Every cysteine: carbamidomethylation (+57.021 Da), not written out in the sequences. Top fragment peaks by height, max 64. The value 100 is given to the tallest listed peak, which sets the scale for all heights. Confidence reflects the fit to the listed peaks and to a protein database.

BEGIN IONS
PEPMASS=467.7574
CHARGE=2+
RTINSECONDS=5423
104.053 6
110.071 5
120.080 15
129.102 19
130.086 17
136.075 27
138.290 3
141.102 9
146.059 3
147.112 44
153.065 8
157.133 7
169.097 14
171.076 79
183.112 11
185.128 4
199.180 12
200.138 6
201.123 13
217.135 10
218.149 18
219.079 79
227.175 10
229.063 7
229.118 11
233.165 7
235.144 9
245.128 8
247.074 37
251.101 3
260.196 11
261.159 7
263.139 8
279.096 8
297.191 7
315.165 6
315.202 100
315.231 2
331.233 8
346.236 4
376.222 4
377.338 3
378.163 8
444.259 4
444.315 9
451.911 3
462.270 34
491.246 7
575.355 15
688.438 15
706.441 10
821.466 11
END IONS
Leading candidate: DMIIFPAK - secure
Molecular formula: C44H71N9O11S
Matched intensity: 65%
Cleavages seen: 6 of 7
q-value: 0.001
Neutral mass: 933.500 Da
Residues whose order the peaks leave open: D1-M2
Fragment annotation: 104.05 is immonium M, 120.08 is immonium F, 129.10 is y1-H2O, 130.09 is y1-NH3, 141.10 is internal PA-CO, 147.11 is y1, 169.10 is internal PA, 199.18 is internal II-CO, 200.14 is y2-H2O, 201.12 is y2-NH3, 217.14 is internal FP-CO, 218.15 is y2, 219.08 is a2, 227.18 is internal II, 229.06 is b2-H2O, 233.17 is internal IF-CO, 245.13 is internal FP, 247.07 is b2, 261.16 is internal IF, 297.19 is y3-H2O, 315.20 is y3, 444.26 is y4-H2O, 462.27 is y4, 575.36 is y5, 688.44 is y6

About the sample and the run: For digestion, trypsin was used. Spectra were acquired by HCD fragmentation; the instrument was Q Exactive.